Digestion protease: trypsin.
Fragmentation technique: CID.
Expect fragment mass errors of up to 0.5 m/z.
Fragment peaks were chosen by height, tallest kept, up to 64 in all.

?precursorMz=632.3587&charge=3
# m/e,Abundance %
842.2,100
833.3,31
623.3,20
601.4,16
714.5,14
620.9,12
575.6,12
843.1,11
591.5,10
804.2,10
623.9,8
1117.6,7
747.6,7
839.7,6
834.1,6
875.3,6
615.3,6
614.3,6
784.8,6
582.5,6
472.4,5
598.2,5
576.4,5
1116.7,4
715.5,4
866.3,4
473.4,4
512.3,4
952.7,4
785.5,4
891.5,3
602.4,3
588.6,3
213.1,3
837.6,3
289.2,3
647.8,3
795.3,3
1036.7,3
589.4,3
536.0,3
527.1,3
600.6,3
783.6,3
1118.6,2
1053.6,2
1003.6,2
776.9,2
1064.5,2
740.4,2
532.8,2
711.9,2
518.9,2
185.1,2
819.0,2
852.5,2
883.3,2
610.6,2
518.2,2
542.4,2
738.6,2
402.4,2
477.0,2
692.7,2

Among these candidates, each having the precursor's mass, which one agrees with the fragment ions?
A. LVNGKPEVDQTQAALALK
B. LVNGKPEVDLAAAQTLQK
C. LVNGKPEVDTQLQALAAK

C
The counts of b and y ions that match are 14 for A, 13 for B and 25 for C.

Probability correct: 0.99
Identified fragments: 185.1 = a(2), 213.1 = b(2), 289.2 = y(3), 402.4 = y(4), 472.4 = y(9)^2, 512.3 = b(5), 591.5 = b(11)^2 or b(6)-18, 601.4 = y(6), 602.4 = y(6) iso1, 711.9 = b(13)^2, 714.5 = y(7), 715.5 = y(7) iso1, 804.2 = b(15)^2, 833.3 = y(16)-18^2, 837.6 = b(8), 839.7 = b(16)^2, 842.2 = y(16)^2, 952.7 = b(9), 1053.6 = b(10)